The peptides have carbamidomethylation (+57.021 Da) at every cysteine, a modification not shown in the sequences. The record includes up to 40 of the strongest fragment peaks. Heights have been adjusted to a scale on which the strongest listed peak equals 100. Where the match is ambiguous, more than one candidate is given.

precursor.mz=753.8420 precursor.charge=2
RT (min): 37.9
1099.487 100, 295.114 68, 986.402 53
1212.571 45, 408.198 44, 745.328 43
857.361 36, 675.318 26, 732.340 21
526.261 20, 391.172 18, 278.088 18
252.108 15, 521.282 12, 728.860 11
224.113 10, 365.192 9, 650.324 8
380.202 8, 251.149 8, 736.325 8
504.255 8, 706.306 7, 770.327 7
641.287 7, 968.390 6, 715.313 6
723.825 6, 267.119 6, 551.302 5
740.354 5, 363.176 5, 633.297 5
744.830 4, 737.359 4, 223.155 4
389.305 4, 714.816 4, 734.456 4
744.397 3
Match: [Carbamyl]-NHLLESEDSYTR (confidence 99%)
Mods: carbamylation on the N-terminus | Elemental formula: C62H95N19O25 | Error: -3.5 ppm | Share of listed intensity explained: 82% | Bonds covered: 8 of 11 | Taxon: Homo sapiens | Residues the ladder does not order: S9-R12
Ions assigned:
m/z 1099.487: y9
m/z 295.114: b2
m/z 986.402: y8
m/z 1212.571: y10
m/z 408.198: b3
m/z 745.328: p-NH3²⁺
m/z 857.361: y7
m/z 675.318: y11²⁺
m/z 526.261: y4
m/z 391.172: b3-NH3
m/z 278.088: b2-NH3
m/z 521.282: b4
m/z 650.324: b5
m/z 380.202: a3
m/z 251.149: internal-HL
m/z 504.255: b4-NH3
m/z 770.327: y6
m/z 641.287: y5
m/z 968.390: y8-H2O
m/z 267.119: a2
m/z 633.297: b5-NH3
m/z 744.830: p-H2O²⁺
m/z 737.359: b6
m/z 223.155: internal-HL-CO

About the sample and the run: Organism: Homo sapiens. Conditions of this sample: strain: BT-474; material: cultured breast cancer cells; extract: full proteome, hydrophilic strong anion exchange fractionation; fraction: 18. The proteins underwent trypsin digestion. Peptides were fragmented with HCD.